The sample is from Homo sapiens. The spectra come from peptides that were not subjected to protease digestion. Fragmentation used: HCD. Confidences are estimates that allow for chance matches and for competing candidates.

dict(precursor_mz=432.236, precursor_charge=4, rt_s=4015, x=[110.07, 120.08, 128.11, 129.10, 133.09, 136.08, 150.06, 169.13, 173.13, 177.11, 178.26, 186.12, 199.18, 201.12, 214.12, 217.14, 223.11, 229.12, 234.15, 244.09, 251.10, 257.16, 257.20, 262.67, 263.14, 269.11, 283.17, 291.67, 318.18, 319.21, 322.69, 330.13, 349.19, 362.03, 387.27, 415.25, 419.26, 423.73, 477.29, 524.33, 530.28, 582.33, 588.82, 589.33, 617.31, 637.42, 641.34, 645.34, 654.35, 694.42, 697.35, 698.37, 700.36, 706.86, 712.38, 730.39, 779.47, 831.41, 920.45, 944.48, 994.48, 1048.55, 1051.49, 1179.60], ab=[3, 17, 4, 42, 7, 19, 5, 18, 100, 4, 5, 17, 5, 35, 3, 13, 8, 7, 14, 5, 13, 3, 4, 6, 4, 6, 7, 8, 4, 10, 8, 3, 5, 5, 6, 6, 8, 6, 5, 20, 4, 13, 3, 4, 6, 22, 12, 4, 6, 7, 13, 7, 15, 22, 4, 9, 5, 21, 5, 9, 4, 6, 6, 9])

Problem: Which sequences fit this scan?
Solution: SLLMERLSVDYGKKS (99%)

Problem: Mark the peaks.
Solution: 136.08 immonium Y, 173.13 a2, 201.12 b2, 234.15 y2, 291.67 y5++, 349.19 y6++, 419.26 y4, 477.29 internal YGKK, 582.33 y5, 641.34 y11++, 645.34 b11-H2O++, 654.35 b11++, 697.35 y6, 706.86 y12++, 712.38 b6-H2O, 730.39 b6

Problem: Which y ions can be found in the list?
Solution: y2, y4, y5, y6, y11 and y12.

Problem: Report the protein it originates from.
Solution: Tubulin alpha-1A chain (TUBA1A, Q71U36), residues 151 to 165; the same sequence is also encoded elsewhere (other genes: 4).